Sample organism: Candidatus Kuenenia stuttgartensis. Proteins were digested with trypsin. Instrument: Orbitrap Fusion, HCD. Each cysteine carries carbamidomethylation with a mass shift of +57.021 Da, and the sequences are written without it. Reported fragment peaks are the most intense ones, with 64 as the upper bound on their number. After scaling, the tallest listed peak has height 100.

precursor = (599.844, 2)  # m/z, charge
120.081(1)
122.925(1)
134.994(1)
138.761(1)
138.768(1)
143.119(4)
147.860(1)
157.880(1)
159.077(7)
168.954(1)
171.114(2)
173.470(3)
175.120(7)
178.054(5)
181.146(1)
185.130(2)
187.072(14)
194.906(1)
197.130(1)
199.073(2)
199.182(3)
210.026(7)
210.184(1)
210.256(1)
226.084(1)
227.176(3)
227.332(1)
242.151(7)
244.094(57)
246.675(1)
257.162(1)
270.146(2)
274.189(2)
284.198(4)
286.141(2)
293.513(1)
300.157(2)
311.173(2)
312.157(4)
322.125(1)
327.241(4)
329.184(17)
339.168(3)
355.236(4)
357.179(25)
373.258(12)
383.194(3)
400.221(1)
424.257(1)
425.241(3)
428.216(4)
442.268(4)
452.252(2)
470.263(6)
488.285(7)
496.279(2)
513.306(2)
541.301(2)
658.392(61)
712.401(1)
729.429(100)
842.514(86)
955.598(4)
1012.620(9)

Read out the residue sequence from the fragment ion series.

The precursor m/z of 599.844 at charge 2+ translates to a neutral mass of 1197.673 Da.

y ions in order from the C-terminus, measured from water plus a proton (19.018):
y1 175.120: +156.102 = R
y2 274.189: +99.069 = V
y3 373.258: +99.069 = V
y4 488.285: +115.027 = D
y6 658.392: +170.107 = a gap consistent with A + V, or G + L/I
y7 729.429: +71.037 = A
y8 842.514: +113.085 = L/I
y9 955.598: +113.084 = L/I
y10 1012.620: +57.022 = G
Last y ion to MH+: 186.06 = a gap consistent with W, or A + D, or E + G

b series, reading in from the N-terminus, initial value a proton (1.007):
b ion 187.072: +186.065 = a gap consistent with W, or A + D, or E + G
b ion 244.094: +57.022 = G
b ion 357.179: +113.085 = L/I
b ion 470.263: +113.084 = L/I
b ion 541.301: +71.038 = A

Reading, N- to C-terminus: [186.065 Da]GLLA[170.107 Da]DVVR (unresolved stretches are given as masses). I and L are not distinguished.

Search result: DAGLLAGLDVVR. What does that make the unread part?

DA accounts for the 186.065 gap (calc. 186.064).
GL accounts for the 170.107 gap (calc. 170.106).
Calculated mass 1197.672 Da; observed 1197.673 Da.

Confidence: 99%
Ion assignments:
* 143.12 = internal GL-CO
* 159.08 = a2
* 171.11 = internal GL
* 175.12 = y1
* 185.13 = internal LA
* 187.07 = b2
* 199.18 = internal LL-CO
* 226.08 = b3-H2O
* 227.18 = internal LL
* 242.15 = internal AGL
* 244.09 = b3
* 257.16 = y2-NH3
* 274.19 = y2
* 284.20 = internal GLL
* 286.14 = internal GLD
* 329.18 = a4
* 339.17 = b4-H2O
* 355.24 = internal AGLL
* 357.18 = b4
* 373.26 = y3
* 442.27 = a5
* 452.25 = b5-H2O
* 470.26 = b5
* 488.29 = y4
* 513.31 = a6
* 541.30 = b6
* 658.39 = y6
* 712.40 = y7-NH3
* 729.43 = y7
* 842.51 = y8
* 955.60 = y9
* 1012.62 = y10